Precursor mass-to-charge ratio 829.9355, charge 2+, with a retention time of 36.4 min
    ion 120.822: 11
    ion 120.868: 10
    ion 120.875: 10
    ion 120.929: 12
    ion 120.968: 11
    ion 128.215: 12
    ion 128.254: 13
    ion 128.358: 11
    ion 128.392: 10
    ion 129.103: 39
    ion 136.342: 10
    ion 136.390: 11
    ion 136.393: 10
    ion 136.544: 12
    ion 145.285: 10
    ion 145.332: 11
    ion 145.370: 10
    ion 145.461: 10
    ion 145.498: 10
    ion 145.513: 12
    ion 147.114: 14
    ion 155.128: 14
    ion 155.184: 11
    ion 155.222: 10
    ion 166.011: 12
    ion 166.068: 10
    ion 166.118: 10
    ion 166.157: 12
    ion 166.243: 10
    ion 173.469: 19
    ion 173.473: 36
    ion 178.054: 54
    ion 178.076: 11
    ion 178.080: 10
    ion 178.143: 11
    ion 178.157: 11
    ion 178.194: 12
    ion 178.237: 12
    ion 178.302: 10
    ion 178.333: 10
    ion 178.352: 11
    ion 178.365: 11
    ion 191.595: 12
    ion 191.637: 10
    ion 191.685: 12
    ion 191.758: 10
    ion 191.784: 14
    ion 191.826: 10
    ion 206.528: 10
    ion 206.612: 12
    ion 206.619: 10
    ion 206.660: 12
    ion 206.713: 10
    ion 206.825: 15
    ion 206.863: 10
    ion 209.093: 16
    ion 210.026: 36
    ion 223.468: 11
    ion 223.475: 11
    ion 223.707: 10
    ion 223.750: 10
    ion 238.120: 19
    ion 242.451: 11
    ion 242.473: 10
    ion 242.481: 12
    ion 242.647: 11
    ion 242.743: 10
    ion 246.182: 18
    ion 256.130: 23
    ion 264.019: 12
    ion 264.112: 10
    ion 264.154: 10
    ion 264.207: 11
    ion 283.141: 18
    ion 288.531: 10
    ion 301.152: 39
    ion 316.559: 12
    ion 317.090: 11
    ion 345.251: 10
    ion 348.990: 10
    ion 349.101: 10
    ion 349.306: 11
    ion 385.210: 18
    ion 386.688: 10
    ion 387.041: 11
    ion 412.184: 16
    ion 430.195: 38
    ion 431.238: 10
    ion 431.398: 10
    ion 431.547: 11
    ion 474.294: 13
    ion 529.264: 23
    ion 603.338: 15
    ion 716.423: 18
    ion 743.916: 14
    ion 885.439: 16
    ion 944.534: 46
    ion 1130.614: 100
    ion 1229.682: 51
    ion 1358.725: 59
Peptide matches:
1) (+57.02)-DKEVWDILEEVVK: very likely
Mods: carbamidomethylation on the N-terminus
Formula: C75H119N17O25
Monoisotopic mass: 1657.8563 Da
Precursor mass error: +0.1 ppm
Matched intensity: 34%
Cleavages seen: 11 of 12
Species: Kuenenia stuttgartiensis
Annotation:
- y1, 147.11
- y2, 246.18
- y3, 345.25
- y4, 474.29
- y5, 603.34
- y6, 716.42
- y8, 944.53
- y9, 1130.61
- y10, 1229.68
- y11, 1358.73
- y12²⁺, 743.92
- b2, 301.15
- b3, 430.20
- b4, 529.26
- y1-H2O, 129.10
- b2-H2O, 283.14
- b3-H2O, 412.18

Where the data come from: Sample organism: Candidatus Kuenenia stuttgartensis. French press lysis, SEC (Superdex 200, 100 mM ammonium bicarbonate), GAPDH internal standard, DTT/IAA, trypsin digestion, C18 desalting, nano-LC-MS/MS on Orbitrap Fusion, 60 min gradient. The sample: run type: fraction series; strain: CSTR1; material: cell extract; extract: size exclusion fraction F3 (0.5 mL); fraction: F3. Digestion protease: trypsin. The instrument in this experiment was Orbitrap Fusion; ions were fragmented by HCD.